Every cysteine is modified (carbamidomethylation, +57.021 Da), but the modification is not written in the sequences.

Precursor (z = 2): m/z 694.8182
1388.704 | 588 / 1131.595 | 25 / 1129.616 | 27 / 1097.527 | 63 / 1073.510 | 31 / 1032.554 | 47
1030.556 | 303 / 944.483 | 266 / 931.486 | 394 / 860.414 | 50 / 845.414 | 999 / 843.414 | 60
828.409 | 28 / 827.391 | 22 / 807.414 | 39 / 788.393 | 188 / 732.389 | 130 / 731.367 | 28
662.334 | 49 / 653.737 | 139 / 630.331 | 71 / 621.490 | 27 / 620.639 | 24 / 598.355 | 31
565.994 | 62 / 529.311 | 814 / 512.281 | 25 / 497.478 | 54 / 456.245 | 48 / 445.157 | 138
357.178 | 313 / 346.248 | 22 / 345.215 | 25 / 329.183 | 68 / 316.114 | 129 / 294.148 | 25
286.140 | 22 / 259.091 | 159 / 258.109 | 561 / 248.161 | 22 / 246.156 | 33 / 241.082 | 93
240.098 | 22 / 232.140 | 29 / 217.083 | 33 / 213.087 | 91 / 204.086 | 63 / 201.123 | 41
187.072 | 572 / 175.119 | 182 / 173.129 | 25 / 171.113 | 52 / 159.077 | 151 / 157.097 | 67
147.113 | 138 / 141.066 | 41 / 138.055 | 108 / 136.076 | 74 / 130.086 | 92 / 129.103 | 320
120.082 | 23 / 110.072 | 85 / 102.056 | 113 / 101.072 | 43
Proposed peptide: GEEEVGGSDPSVAR
Confidence in the match: 99%
Mods: none | Formula: C55H89N17O25 | Monoisotopic mass: 1387.6216 Da | Error: +0.2 ppm | Explained intensity: 52% | Bond coverage: 9 of 13
Marked peaks: 175.119 is y1, 246.156 is y2, 529.311 is y5, 731.367 is y7, 788.393 is y8, 845.414 is y9, 944.483 is y10, 187.072 is b2, 316.114 is b3, 445.157 is b4, 512.281 is y5-NH3, 159.077 is a2, 129.103 is int(VG-CO), 157.097 is int(VG), 171.113 is int(VA), 213.087 is int(DP), 241.082 is int(EE-H2O), 259.091 is int(EE), 286.140 is int(EVG), 102.056 is imm(E)

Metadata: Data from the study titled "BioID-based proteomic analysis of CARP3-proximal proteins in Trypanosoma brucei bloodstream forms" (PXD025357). Derived from Trypanosoma brucei. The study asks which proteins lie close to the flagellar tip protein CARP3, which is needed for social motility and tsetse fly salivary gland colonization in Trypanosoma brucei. BioID streptavidin enrichment; short SDS-PAGE single band, reduction, alkylation, in-gel trypsin digest; nanoLC C18 108 min gradient on Q Exactive, positive mode, top-12 data-dependent HCD. The proteins had been digested by trypsin. The mass spectrometer used for acquisition was Q Exactive. Fragment peaks have been charge-reduced to 1+ wherever their charge could be determined.